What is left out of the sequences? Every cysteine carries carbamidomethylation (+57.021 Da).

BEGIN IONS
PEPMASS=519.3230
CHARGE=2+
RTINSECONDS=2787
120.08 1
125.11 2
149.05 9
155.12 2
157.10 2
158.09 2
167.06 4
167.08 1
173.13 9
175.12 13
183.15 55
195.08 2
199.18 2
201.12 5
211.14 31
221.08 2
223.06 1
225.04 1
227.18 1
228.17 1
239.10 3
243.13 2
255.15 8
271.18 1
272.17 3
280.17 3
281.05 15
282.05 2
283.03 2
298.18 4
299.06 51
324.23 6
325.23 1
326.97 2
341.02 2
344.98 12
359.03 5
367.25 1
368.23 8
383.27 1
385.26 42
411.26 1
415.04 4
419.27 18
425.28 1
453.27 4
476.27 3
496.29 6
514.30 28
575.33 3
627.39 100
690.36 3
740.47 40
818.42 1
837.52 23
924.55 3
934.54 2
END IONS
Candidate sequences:
  LSPLLEPIR (high)
Theoretical neutral mass: 1036.6281 Da | Protein match: Rho guanine nucleotide exchange factor 35 (ARHGEF35, A5YM69) | Location: 449-457 | Observed mass: 1036.631 Da | Stretches of unproven order: P7-I8
Annotation:
ion	m/z
y1-NH3	158.09
a2	173.13
y1	175.12
internal-PL-CO	183.15
internal-LL-CO	199.18
b2	201.12
internal-PL	211.14
internal-LL	227.18
internal-LE	243.13
y2-NH3	271.18
b3-H2O	280.17
b3	298.18
internal-PLL	324.23
y3-H2O	367.25
y3-NH3	368.23
a4	383.27
y3	385.26
b4	411.26
y7^2+	419.27
internal-PLLE	453.27
y4-H2O	496.29
y4	514.30
y5	627.39
y6	740.47
y7	837.52
y8	924.55

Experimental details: This one is from Homo sapiens. The peptide ions were fragmented by HCD.